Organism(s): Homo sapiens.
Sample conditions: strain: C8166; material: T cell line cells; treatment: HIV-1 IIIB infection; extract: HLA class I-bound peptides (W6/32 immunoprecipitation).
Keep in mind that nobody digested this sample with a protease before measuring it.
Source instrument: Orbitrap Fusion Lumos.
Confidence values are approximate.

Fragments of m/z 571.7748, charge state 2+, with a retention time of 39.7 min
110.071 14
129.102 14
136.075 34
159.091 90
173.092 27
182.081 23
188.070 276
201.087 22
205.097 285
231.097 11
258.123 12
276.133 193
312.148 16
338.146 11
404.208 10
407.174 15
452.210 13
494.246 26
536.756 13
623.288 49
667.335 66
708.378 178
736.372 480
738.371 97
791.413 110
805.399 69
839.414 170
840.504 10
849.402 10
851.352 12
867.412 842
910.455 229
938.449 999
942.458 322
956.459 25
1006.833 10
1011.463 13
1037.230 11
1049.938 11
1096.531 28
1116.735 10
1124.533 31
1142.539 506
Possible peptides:
1) AEHRELMAW (near certain)
Molecular formula: C50H75N15O14S
Monoisotopic mass: 1141.5339 Da
Precursor mass error: +1.0 ppm
Explained intensity: 85%
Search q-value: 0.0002
Protein's organism: Homo sapiens
Neutral mass: 1141.535 Da
Stretches of unproven order: A1-E2
Assigned peaks:
938.449 → b8
867.412 → b7
1142.539 → precursor
736.372 → b6
942.458 → y7
205.097 → y1
910.455 → a8
276.133 → y2
708.378 → a6
839.414 → a7
159.091 → imm(W)
805.399 → y6
623.288 → b5
173.092 → a2
494.246 → b4
201.087 → b2
312.148 → b5^2+
407.174 → y3
110.071 → imm(H)
258.123 → y2-18
338.146 → b3
849.402 → b7-18